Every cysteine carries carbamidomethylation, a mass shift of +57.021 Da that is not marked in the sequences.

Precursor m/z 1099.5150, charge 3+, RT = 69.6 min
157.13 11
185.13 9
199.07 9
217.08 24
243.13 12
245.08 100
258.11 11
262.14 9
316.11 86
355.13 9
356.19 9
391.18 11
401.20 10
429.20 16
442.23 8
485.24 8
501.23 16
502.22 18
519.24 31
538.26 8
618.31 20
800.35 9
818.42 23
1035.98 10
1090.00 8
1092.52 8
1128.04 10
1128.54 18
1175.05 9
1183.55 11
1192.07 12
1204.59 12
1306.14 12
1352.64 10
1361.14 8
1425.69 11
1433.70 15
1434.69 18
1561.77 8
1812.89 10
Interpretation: DEALEQNIQALEENHQTQEQESLVQEDK picked at isotope +1 (90%)
Formula: C135H215N39O57
Matched intensity: 88%
Organism: Homo sapiens
Measured neutral mass: 3295.523 Da (M+1 peak)
Order not fixed by the main ion series: D1-E2, E5-N7, E12-Q16, T17-Q18, S22-L23, D27-K28
Fragment matches:
b(2)+: 245.08
b(3)+: 316.11
y(4)+: 519.24
a(2)+: 217.08
y(7)+: 818.42
y(5)+: 618.31
y(12)+ M+1: 1434.69
y(19)++ M+1: 1128.54
y(4)-NH3+: 502.22
b(4)+: 429.20
y(4)-H2O+: 501.23
y(12)+: 1433.70
y(10)+: 1204.59
int(LE): 243.13
y(20)++: 1192.07
y(3)+: 391.18
int(AL-CO): 157.13
int(EQ): 258.11
y(20)-NH3++: 1183.55
y(19)++: 1128.04
y(7)-NH3++: 401.20
y(17)++: 1035.98
y(2)+: 262.14
b(7)+: 800.35
int(QNI): 356.19
b(20)++: 1175.05
int(AL): 185.13
y(9)++: 538.26
int(ALEQ): 442.23
int(LEQN): 485.24
y(23)-NH3++: 1361.14
y(18)++: 1092.52

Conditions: The sample was obtained from Homo sapiens. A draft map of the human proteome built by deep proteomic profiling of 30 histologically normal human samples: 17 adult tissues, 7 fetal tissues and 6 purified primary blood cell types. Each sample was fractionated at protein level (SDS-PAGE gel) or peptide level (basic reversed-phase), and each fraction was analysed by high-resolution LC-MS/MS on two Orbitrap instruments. Recorded for this sample: clinical group: histologically normal; time: adult; material: urinary bladder; extract: SDS-PAGE gel protein fractionation; method: gel fractionation, LTQ Orbitrap Elite; fraction: 03. Enzymatic digestion was performed using trypsin. Fragmentation used: HCD.